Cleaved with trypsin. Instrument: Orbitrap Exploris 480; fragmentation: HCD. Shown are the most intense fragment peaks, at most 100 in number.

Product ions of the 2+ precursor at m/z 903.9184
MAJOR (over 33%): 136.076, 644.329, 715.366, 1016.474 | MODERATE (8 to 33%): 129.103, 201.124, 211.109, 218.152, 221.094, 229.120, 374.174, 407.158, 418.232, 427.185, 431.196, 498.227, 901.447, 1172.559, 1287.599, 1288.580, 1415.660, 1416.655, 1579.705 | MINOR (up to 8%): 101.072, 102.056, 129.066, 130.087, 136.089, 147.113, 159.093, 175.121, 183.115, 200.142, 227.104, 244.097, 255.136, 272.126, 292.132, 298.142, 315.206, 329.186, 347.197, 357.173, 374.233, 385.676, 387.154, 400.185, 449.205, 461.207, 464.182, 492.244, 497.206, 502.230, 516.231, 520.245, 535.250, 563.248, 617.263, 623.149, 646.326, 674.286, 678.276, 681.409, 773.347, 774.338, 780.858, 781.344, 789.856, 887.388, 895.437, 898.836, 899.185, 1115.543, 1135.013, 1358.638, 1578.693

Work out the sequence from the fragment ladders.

The precursor m/z of 903.9184 at charge 2+ translates to a neutral mass of 1805.822 Da.

With water plus a proton (19.018) as the starting point, the y ladder from the C-terminus reads:
y1 147.113: +128.095 = K
y2 218.152: +71.039 = A
y3 347.197: +129.045 = E
y4 418.232: +71.035 = A
y6 644.329: +226.097 = a mass that would fit E + P
y7 715.366: +71.037 = A
y8 901.447: +186.081 = W
y9 1016.474: +115.027 = D
y10 1115.543: +99.069 = V
y11 1172.559: +57.016 = G
y12 1287.599: +115.040 = D
y13 1358.638: +71.039 = A
y14 1415.660: +57.022 = G
Gap from the last y ion to MH+: 391.17 = residues not identified by this step

b ions, from the N-terminus, starting at a proton (1.007):
b2 229.120: +228.113 = a mass that would fit D + L/I, or E + V, or M + P
b4 449.205: +220.085 = a mass that would fit G + Y
b5 520.245: +71.040 = A

From b 229.120, y 1415.660 and the neutral mass: 163.06 = Y

From these steps alone: <gap 228.113>YGADGVDWA<gap 226.097>AEAK.

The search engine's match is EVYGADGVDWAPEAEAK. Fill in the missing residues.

EV accounts for the 228.113 gap (calc. 228.111).
PE accounts for the 226.097 gap (calc. 226.095).
Whole peptide: calculated 1805.811 Da, measured 1805.822.

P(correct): 99%
Identified fragments:
ion	m/z
int GA-CO	101.072
a1	102.056
int GA	129.066
y1-H2O	129.103
y1-NH3	130.087
imm(Y)	136.076
y1	147.113
imm(W)	159.093
y2-H2O	200.142
a2	201.124
b2-H2O	211.109
y2	218.152
int YG	221.094
int PE	227.104
b2	229.120
int DGV	272.126
int YGA	292.132
int APE	298.142
y3-H2O	329.186
y3	347.197
b3-H2O	374.174
int DGVD	387.154
int YGAD	407.158
y4	418.232
int PEAE	427.185
b4-H2O	431.196
b4	449.205
b5-H2O	502.230
b5	520.245
b6-H2O	617.263
y6	644.329
b7-H2O	674.286
y7	715.366
b8-H2O	773.347
y15-H2O 2+	780.858
y15-NH3 2+	781.344
y15 2+	789.856
y8	901.447
y9	1016.474
y10	1115.543
y11	1172.559
y12	1287.599
y13	1358.638
y14	1415.660
y14 iso1	1416.655
y15	1578.693
y15 iso1	1579.705